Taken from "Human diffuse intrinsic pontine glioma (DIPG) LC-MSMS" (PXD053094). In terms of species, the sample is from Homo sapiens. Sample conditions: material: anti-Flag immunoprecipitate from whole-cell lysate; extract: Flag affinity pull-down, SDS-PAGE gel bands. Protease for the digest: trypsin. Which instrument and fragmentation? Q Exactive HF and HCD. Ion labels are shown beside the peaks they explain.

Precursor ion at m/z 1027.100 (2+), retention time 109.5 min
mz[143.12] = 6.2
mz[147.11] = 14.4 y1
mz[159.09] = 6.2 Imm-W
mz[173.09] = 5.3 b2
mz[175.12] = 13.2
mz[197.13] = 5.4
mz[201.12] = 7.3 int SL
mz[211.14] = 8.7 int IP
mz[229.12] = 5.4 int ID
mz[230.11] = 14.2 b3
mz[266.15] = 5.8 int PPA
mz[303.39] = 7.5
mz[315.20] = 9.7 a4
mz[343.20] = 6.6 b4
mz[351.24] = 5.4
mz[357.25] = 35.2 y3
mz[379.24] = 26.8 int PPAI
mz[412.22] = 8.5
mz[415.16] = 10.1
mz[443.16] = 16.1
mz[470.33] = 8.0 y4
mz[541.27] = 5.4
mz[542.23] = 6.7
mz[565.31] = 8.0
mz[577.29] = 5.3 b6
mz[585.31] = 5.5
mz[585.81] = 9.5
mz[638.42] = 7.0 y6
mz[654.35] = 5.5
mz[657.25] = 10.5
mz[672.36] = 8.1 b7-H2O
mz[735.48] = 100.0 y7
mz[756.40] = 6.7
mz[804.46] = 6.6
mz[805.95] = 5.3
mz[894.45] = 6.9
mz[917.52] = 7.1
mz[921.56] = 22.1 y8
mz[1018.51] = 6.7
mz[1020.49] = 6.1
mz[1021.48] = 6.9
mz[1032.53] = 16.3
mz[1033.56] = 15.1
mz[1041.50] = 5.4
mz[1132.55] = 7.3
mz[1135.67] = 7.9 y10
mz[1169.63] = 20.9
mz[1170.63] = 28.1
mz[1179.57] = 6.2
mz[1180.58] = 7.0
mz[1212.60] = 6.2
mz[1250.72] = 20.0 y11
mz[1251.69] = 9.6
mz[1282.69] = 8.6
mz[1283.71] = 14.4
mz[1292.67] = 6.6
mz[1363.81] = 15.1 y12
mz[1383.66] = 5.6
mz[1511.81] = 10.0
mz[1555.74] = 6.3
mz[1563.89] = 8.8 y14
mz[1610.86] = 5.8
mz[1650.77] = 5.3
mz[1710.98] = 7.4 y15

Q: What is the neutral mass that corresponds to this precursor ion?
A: With 1.00728 as the proton mass, (m/z − 1.00728) × 2 = 2052.185 Da.

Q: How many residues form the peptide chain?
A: 19 residues.

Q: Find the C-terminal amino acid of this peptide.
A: Lysine, i.e. K.

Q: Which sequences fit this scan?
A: TAGIFSLIDTLWPPAIPLK 0.99

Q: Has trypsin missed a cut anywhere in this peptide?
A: There are none.

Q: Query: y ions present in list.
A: y1, y3, y4, y6, y7, y8, y10, y11, y12, y14 and y15.